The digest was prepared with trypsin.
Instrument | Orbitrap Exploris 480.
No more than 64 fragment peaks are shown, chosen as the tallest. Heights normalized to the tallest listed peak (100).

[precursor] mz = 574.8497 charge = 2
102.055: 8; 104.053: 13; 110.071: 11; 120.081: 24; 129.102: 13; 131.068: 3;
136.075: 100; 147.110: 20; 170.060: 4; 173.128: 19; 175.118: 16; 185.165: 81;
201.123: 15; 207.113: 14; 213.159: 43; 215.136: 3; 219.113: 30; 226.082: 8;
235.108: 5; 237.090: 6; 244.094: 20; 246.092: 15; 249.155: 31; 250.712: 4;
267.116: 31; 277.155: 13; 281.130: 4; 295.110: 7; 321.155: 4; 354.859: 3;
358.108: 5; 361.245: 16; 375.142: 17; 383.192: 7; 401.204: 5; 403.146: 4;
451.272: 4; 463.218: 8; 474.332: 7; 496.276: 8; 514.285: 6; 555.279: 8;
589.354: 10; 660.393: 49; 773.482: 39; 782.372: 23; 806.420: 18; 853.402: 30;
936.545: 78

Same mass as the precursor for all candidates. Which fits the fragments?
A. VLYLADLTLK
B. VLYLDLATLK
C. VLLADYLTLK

Pick A, VLYLADLTLK. The b and y ions that match come to 8 for A, 6 for B and 5 for C.

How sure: 99%
Assigned peaks: y1-H2O 129.10, imm(Y) 136.08, y1 147.11, a2 185.17, b2 213.16, internal-LY 277.16, y3 361.25, internal-ADLT 401.20, internal-YLAD 463.22, y4 474.33, y5 589.35, y6 660.39, y7 773.48, y8 936.55